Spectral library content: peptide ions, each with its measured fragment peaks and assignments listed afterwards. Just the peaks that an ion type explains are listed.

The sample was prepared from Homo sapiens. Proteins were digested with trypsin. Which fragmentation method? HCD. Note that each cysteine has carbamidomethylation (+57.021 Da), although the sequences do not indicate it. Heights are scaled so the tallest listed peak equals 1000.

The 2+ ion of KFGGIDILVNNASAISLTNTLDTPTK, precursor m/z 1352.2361
129.1026: 210 "y1-18"
147.1132: 89 "y1"
199.1084: 89 "int TP"
345.2141: 954 "y3"
428.2511: 99 "y4-18"
446.2613: 1000 "y4"
475.3034: 96 "a5"
503.3006: 296 "b5"
561.2896: 356 "y5"
618.3250: 602 "b6"
674.3755: 196 "y6"
703.4149: 100 "a7"
731.4113: 572 "b7"
775.4216: 203 "y7"
844.4935: 586 "b8"
889.4683: 232 "y8"
915.5692: 89 "a9"
943.5604: 771 "b9"
990.5086: 390 "y9"
1057.6034: 197 "b10"
1103.5944: 99 "y10"
1171.6440: 169 "b11"
1190.6277: 679 "y11"
1242.6868: 265 "b12"
1303.7167: 352 "y12"
1343.7266: 461 "precursor-17^2"
1374.7605: 185 "y13"
1400.7592: 98 "b14"
1461.7850: 373 "y14"
1513.8340: 310 "b15"
1532.8319: 193 "y15"
1646.8705: 258 "y16"
1760.9131: 418 "y17"
1859.9797: 268 "y18"
1973.0779: 239 "y19"
Estimated confidence: 99%

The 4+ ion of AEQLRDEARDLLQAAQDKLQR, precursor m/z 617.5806
101.0711: 489 "Q immonium"
173.0917: 130 "a2"
175.1188: 297 "y1"
272.6816: 202 "y4^2"
303.1772: 196 "y2"
385.2189: 128 "y6-18^2"
385.7130: 183 "y6-17^2"
416.2609: 522 "y3"
429.7423: 182 "y7^2"
542.6404: 443 "y14^3"
544.3557: 441 "y4"
585.6552: 208 "y15^3"
592.7855: 204 "b10^2"
613.3254: 489 "precursor-17^4"
613.5758: 474 "precursor-17^4 M+1"
649.3279: 323 "b11^2"
659.3829: 738 "y5"
705.8701: 885 "b12^2"
713.3575: 269 "b6"
769.8995: 878 "b13^2"
770.4035: 1000 "b13^2 M+1"
787.4423: 664 "y6"
805.4174: 942 "b14^2"
840.9368: 616 "b15^2"
842.4033: 410 "b7"
858.4811: 260 "y7"
904.9659: 167 "b16^2"
929.5177: 169 "y8"
962.4799: 323 "b17^2"
Estimated confidence: 99%